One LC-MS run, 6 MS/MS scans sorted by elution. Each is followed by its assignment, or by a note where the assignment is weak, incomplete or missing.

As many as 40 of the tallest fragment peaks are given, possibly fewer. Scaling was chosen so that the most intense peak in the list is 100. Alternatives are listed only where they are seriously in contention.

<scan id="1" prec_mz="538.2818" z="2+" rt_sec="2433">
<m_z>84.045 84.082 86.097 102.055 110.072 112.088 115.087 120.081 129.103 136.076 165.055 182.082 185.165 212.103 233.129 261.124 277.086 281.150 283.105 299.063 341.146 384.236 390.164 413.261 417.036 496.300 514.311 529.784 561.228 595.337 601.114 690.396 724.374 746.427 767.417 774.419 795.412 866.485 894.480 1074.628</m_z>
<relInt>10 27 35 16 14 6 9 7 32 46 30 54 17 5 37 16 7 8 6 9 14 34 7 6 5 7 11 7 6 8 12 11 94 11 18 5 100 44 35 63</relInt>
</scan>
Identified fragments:
795.412: b7
724.374: b6
182.082: y1
136.076: imm Y
866.485: a8
894.480: b8
384.236: b3
767.417: a7
102.055: imm E
341.146: int. PNE
84.045: imm E-H2O
595.337: b5
281.150: y2
112.088: imm R-NH3
212.103: int. PN
Candidate: RVQPNEAVY
Match confidence: fairly confident
Could also be: none in contention
Formula: C47H74N14O15
Precursor mass error: +3.0 ppm
Explained intensity: 55%
Precursor neutral mass: 1074.549 Da

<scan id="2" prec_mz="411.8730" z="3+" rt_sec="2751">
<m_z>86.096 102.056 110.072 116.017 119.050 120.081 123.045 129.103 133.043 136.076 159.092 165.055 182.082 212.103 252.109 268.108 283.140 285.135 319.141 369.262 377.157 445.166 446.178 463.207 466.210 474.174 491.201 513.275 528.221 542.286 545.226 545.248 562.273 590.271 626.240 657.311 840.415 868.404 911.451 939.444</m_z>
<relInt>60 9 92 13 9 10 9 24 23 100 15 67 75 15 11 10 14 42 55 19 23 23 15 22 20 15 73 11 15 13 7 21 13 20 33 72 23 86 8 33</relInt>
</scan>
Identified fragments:
136.076: imm Y
110.072: imm H
868.404: b7
182.082: y1
657.311: b5
86.096: imm L/I
285.135: int. FH
939.444: b8
840.415: a7
212.103: int. PN
283.140: int. PNA
542.286: b4
120.081: imm F
911.451: a8
Candidate: RTFHDPNAIY
Match confidence: confident
Could also be: none in contention
Formula: C56H80N16O16
Precursor mass error: +2.7 ppm
Explained intensity: 53%
Precursor neutral mass: 1232.597 Da

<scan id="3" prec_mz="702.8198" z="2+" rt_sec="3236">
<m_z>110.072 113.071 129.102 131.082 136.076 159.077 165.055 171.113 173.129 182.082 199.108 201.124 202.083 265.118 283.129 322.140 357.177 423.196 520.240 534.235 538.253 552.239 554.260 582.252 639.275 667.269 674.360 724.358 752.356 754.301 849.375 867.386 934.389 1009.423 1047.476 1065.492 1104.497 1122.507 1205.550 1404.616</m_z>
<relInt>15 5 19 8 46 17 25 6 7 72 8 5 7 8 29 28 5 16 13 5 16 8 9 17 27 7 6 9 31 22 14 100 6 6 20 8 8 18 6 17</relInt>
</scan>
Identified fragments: none made
Candidate: no peptide assigned
Precursor neutral mass: 1403.625 Da

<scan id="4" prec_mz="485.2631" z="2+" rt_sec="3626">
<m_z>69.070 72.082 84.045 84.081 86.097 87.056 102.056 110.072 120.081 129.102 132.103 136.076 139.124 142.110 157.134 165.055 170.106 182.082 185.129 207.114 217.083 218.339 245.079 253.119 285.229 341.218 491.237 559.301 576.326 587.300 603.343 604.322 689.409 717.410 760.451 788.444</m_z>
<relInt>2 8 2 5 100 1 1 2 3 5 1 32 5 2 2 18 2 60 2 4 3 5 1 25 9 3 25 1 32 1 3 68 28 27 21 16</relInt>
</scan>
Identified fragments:
86.097: imm L/I
604.322: b5
182.082: y1
576.326: a5
136.076: imm Y
689.409: a6
717.410: b6
491.237: b4
253.119: y2
760.451: a7
788.444: b7
341.218: int. NII
185.129: int. IA
157.134: int. IA-CO
587.300: b5-NH3
87.056: imm N
Candidate: RYGNIIAY
Match confidence: leaning
Could also be: none in contention
Precursor neutral mass: 968.512 Da

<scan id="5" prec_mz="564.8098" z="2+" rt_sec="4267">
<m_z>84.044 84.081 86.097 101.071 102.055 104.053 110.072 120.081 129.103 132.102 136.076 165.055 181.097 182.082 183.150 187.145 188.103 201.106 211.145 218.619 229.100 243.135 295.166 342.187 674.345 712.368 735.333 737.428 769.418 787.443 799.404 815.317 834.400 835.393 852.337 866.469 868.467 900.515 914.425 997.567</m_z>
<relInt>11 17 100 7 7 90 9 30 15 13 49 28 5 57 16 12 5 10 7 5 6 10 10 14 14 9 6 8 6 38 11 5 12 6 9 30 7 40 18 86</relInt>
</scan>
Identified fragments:
86.097: imm L/I
104.053: imm M
997.567: y8
900.515: y7
787.443: y6
183.150: int. PL-CO
342.187: b3
674.345: y5
132.102: y1
84.044: imm E-H2O
243.135: y2-H2O
201.106: a2
737.428: int. PLLRQE
102.055: imm E
101.071: imm Q
211.145: int. PL
868.467: b7
769.418: y6-H2O
229.100: b2
Candidate: MPLLRQEEL
Match confidence: confident
Could also be: none in contention
Formula: C49H85N13O15S
Precursor mass error: +3.7 ppm
Explained intensity: 58%
Precursor neutral mass: 1127.605 Da

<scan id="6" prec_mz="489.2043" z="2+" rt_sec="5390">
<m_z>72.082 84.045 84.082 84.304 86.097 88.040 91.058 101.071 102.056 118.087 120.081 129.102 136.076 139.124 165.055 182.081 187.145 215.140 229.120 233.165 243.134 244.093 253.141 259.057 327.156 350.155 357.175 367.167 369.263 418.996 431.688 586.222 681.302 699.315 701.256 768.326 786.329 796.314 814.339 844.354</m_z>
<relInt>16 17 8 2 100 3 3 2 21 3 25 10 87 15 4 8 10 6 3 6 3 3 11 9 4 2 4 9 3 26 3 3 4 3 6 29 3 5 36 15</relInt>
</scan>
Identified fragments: none made
Candidate: unidentified
Precursor neutral mass: 976.394 Da

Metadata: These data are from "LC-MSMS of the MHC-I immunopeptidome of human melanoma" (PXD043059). Taxonomy: Homo sapiens. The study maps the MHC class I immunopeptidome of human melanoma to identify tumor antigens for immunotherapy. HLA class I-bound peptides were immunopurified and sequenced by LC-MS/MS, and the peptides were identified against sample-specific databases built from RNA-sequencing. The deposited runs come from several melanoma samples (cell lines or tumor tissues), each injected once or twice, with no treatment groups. Experimental condition: extract: MHC class I immunoprecipitated peptides. No protease step here; the peptides were measured undigested. Data acquired on orbitrap.